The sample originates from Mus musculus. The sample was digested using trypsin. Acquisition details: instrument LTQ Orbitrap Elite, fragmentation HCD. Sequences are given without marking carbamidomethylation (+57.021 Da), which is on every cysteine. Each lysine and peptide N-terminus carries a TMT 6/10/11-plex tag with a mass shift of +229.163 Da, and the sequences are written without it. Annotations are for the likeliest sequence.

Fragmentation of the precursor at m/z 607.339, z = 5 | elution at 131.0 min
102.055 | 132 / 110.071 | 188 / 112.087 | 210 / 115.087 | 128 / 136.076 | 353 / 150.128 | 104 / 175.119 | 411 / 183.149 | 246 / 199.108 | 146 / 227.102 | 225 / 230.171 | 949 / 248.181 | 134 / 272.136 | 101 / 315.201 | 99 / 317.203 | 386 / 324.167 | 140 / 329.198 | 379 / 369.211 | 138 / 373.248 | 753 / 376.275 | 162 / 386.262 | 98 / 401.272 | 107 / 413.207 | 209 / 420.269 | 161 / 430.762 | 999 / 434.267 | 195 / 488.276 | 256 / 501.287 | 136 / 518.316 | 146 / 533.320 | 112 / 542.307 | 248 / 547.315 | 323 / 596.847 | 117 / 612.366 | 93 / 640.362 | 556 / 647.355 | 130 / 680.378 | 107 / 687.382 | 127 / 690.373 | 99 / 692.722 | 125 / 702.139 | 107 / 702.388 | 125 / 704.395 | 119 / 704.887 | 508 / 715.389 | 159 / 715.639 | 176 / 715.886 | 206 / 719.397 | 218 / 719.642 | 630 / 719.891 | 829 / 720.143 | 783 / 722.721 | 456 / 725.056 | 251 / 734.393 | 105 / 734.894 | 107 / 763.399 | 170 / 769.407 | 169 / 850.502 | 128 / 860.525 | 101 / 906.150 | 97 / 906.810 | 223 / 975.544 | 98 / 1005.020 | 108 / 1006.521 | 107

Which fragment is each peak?
ion	m/z
imm(E)	102.055
imm(R-NH3)	112.087
imm(Y)	136.076
y1	175.119
int PE-CO	199.108
int PE	227.102
tag ion	230.171
y2-NH3	272.136
y3-NH3(2+)	315.201
b1	317.203
b4(2+)	329.198
b5-NH3(2+)	369.211
y4(2+)	373.248
a2	386.262
y5(2+)	430.762
b6(2+)	434.267
y6(2+)	488.276
b3	501.287
y9(3+)	542.307
b8(2+)	547.315
b9(2+)	596.847
b4-NH3	640.362
y12(3+)	647.355
y13(3+)	690.373
b11(2+)	704.887
y14(3+)	722.721
b15(3+)	725.056
b16(3+)	763.399
b12(2+)	769.407
b6-NH3	850.502
y6	975.544

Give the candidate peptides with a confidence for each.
{"SPSRPLPEVTDEYKN[Deamidated]DVKNR": "95%"}

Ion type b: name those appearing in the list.
b1, b3, b4, b6, b8, b9, b11, b12, b15 and b16.